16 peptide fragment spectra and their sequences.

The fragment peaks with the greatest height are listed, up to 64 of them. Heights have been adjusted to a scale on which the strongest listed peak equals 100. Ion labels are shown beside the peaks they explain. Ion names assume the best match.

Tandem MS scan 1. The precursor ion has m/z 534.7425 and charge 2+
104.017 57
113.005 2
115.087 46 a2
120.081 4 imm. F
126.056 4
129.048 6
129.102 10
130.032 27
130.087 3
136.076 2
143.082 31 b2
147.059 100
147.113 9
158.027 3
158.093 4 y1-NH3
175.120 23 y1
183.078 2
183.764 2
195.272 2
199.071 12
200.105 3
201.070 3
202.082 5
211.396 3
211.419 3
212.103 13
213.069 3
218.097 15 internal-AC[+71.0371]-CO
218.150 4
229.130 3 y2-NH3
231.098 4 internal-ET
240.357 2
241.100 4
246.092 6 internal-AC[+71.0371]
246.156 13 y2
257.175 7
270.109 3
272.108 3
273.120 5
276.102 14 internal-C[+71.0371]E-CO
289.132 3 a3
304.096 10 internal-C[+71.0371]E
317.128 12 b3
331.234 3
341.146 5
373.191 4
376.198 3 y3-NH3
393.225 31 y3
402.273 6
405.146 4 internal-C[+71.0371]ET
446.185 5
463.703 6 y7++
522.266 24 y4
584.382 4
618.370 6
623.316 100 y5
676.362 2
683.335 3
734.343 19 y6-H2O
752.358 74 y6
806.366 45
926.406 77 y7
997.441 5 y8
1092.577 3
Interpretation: AAC[+71.0371]ETEFAR (probable)
Taxon: Bacillus subtilis

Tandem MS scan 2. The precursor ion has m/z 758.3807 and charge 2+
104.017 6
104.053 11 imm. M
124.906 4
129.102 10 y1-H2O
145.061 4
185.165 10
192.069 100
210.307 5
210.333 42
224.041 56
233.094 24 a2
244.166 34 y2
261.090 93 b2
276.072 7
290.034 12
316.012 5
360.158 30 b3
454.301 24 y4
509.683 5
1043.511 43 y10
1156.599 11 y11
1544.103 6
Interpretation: MEVLGGC[+71.0371]ETAPLPK (probable)
Taxon: Bacillus subtilis

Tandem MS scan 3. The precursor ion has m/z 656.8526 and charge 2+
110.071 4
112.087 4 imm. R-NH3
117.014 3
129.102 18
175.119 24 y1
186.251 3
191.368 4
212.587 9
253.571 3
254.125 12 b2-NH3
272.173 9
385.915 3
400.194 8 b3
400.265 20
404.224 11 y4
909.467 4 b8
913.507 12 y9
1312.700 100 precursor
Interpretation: NREPGLIESAAR (probable)
Error: +0.9 ppm
Taxon: Bacillus subtilis

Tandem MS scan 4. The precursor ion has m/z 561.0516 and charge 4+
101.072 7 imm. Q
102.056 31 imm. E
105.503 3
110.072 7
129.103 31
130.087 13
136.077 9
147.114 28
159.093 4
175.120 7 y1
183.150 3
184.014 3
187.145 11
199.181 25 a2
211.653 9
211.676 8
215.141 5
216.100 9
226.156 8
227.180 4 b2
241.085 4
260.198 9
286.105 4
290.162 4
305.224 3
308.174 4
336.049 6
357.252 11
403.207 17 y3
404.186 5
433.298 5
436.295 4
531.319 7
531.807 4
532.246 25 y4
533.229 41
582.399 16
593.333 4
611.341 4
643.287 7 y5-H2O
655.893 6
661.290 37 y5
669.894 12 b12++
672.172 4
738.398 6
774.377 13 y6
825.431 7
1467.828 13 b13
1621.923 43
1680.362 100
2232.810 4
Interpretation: LITRKPITASQEELEENNR (probable)
Error: +0.5 ppm
Taxon: Bacillus subtilis

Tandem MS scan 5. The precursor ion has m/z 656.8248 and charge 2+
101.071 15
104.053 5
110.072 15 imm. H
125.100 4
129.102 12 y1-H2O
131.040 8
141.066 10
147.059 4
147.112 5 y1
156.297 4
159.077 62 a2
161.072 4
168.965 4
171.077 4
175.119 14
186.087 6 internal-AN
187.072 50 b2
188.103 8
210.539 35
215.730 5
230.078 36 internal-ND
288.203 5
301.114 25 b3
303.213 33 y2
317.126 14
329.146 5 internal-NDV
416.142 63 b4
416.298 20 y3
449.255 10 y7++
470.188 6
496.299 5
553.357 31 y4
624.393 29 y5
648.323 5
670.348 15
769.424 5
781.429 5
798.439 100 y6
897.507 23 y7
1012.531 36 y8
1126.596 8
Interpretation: DANDVC[+71.0371]AHIRK (probable)
Taxon: Bacillus subtilis

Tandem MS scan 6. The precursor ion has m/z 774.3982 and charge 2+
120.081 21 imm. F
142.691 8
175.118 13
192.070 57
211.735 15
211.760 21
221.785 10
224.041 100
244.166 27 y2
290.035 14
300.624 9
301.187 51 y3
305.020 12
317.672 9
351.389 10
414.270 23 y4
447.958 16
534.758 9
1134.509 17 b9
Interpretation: RC[+71.0371]EEEGIVFIGPK (probable)
Taxon: Bacillus subtilis

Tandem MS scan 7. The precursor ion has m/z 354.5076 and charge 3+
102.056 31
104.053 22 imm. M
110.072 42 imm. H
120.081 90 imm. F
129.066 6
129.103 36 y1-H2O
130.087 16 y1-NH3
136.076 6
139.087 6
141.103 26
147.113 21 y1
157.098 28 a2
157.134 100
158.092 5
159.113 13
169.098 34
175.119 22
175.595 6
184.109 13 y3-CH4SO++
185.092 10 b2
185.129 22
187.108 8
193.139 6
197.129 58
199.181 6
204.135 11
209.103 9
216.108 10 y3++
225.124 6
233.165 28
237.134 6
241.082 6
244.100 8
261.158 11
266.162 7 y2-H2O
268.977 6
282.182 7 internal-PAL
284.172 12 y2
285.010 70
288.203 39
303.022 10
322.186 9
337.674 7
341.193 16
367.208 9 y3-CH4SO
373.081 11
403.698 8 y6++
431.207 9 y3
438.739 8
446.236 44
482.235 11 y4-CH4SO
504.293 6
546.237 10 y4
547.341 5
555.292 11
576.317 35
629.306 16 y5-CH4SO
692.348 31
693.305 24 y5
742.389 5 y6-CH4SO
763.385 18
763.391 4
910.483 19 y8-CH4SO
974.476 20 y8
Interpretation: SPALFDM[+15.9949]HK (confident)
Error: -0.2 ppm
Taxon: Bacillus subtilis

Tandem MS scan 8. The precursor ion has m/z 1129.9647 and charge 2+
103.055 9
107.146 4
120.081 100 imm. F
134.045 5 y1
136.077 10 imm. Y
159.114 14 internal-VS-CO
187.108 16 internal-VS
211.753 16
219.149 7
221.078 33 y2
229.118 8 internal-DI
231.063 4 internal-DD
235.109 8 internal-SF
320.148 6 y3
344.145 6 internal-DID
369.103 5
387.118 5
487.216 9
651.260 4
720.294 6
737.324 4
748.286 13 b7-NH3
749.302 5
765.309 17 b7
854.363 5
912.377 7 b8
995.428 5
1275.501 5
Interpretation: YDGSDNIFTFDIDDSSFVSD (probable)
Error: -1.2 ppm
Taxon: Bacillus subtilis

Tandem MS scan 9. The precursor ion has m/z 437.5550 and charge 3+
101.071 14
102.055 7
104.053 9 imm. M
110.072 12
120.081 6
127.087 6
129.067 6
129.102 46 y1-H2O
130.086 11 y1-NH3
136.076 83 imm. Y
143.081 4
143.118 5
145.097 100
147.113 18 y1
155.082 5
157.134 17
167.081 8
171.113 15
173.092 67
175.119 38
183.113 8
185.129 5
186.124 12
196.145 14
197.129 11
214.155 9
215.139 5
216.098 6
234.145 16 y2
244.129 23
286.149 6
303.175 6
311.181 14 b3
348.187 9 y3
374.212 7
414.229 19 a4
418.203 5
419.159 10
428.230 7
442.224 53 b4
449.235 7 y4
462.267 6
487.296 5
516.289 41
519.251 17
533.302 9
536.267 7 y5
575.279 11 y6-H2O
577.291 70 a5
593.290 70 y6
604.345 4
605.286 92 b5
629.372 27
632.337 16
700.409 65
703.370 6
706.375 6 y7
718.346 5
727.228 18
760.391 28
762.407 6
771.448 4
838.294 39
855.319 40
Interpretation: RPGMYIGSTNSK (confident)
Error: -1.3 ppm
Taxon: Bacillus subtilis

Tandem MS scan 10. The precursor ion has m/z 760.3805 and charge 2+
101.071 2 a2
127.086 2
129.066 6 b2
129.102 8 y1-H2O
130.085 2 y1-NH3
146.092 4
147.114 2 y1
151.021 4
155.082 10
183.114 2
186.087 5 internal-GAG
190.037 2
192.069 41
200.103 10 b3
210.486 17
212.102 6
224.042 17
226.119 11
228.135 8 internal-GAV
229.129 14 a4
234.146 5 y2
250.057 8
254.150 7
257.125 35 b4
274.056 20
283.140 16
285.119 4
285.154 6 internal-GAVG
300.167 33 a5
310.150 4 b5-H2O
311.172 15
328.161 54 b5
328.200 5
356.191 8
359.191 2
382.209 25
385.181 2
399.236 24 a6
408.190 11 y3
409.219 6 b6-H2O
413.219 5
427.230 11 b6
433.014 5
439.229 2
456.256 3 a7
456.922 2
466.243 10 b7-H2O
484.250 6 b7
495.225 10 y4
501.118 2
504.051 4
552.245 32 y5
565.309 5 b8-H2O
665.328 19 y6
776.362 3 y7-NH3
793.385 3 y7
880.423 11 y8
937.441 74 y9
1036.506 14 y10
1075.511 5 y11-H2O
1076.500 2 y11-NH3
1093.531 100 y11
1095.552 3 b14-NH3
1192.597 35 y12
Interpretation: AGAGAVGVGSQLGSC[+71.0371]SK (probable)
Taxon: Bacillus subtilis

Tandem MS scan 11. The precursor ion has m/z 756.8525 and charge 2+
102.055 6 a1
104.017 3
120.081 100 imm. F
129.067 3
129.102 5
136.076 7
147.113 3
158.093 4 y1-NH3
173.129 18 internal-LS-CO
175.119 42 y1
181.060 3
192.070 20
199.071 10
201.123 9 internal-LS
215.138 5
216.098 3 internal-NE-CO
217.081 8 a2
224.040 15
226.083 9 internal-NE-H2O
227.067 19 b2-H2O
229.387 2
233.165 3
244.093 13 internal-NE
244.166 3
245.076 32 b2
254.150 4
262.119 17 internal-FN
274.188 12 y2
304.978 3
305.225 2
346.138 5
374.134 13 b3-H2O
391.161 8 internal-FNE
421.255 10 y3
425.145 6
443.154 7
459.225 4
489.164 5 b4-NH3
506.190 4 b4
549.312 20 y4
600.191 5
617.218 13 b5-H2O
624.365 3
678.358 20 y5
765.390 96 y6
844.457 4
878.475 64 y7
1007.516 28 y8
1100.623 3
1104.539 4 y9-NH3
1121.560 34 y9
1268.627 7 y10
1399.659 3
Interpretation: EDFNELSEQFVR (confident)
Error: +0.8 ppm
Taxon: Bacillus subtilis

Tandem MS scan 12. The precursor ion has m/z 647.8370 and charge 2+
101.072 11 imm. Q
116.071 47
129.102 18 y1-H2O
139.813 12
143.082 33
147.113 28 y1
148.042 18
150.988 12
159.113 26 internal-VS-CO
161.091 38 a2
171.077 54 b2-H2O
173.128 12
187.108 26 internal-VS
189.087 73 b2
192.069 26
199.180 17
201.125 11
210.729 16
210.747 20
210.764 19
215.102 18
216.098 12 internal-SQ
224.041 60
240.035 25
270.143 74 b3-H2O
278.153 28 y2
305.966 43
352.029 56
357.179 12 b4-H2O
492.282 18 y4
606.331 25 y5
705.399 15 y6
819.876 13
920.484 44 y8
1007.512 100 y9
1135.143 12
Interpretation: STVSSQVNTLMK (confident)
Error: -0.3 ppm
Taxon: Bacillus subtilis

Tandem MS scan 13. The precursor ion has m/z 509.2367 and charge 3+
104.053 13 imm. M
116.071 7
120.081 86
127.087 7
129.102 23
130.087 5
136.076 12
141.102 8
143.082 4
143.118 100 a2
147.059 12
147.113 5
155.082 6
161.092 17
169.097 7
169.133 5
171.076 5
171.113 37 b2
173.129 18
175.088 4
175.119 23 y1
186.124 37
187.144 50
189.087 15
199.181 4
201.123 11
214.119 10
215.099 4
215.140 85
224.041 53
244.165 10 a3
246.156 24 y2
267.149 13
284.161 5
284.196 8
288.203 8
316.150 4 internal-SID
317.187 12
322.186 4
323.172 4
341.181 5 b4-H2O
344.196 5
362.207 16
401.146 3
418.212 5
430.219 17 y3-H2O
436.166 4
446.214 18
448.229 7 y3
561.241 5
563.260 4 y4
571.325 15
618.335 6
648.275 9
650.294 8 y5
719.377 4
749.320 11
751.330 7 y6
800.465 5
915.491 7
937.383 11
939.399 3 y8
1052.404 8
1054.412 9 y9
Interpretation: AVTSIDGMTSDW[+15.9949]AR (confident)
Error: +0.3 ppm
Taxon: Bacillus subtilis

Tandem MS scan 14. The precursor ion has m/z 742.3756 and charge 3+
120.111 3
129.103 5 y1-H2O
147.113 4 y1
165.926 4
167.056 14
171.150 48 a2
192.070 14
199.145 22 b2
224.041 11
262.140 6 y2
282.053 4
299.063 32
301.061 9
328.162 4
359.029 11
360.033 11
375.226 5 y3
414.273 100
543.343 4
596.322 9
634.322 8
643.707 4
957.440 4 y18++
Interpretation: VVIDLTEAHVWDDSGAAALDK (probable)
Error: +1.7 ppm
Taxon: Bacillus subtilis

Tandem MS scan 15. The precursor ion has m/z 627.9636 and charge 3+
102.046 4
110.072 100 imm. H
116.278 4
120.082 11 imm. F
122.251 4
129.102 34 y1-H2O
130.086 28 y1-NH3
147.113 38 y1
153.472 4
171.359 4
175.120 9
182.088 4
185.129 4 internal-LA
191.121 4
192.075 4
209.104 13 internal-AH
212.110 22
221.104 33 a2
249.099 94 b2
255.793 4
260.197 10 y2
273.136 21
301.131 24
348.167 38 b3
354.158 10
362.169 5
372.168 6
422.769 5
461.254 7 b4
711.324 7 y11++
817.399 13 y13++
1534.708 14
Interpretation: [-17.0265]-QHVLAHFNHDC[+71.0371]EHLK (probable)
Taxon: Bacillus subtilis

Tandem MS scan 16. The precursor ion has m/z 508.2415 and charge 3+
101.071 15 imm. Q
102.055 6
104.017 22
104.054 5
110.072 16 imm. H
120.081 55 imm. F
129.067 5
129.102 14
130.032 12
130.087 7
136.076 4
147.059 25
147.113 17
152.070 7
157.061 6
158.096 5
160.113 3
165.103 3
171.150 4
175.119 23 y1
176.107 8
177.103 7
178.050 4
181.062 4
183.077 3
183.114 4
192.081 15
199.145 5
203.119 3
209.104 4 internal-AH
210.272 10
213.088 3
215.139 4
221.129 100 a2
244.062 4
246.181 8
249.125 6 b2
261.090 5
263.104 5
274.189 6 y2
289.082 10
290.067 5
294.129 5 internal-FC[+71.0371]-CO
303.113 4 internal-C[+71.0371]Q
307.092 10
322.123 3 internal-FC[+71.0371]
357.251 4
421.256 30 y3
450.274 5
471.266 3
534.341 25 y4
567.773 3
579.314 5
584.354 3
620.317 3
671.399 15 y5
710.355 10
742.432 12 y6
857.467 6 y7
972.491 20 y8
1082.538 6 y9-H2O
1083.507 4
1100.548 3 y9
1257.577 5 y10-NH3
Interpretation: TFC[+71.0371]QDDAHIFVR (probable)
Taxon: Bacillus subtilis

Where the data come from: The origin of the sample is Bacillus subtilis subsp. subtilis str. 168. The sample was digested using trypsin. Instrument: Q Exactive.